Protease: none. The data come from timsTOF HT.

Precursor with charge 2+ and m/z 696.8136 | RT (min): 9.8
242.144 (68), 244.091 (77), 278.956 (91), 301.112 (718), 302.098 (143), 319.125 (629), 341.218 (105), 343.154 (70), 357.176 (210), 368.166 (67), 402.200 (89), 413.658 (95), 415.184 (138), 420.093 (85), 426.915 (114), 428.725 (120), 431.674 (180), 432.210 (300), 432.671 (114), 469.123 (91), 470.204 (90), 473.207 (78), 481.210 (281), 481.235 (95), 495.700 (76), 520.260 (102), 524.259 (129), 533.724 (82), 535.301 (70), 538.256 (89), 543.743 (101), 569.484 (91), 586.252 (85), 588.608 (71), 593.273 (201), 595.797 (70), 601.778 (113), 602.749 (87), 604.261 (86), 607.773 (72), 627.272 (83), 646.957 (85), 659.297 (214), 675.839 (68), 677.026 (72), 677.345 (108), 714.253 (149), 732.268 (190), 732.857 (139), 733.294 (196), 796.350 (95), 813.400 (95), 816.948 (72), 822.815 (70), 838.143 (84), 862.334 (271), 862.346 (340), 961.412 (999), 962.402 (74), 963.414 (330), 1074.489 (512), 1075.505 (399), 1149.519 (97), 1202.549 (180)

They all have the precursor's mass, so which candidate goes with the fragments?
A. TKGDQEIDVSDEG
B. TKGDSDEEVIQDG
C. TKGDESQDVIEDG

Candidate B, TKGDSDEEVIQDG.

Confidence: 0.99
Identified fragments: y3-H2O at 301.112, y3-NH3 at 302.098, y3 at 319.125, internal VIQ at 341.218, internal IQD at 357.176, b4 at 402.200, y4-NH3 at 415.184, b8++ at 431.674, y4 at 432.210, b9++ at 481.210, b6-H2O at 586.252, b11-NH3++ at 593.273, b11++ at 601.778, b6 at 604.261, b12++ at 659.297, b7 at 733.294, b8 at 862.346, b9 at 961.412, b10 at 1074.489, b11 at 1202.549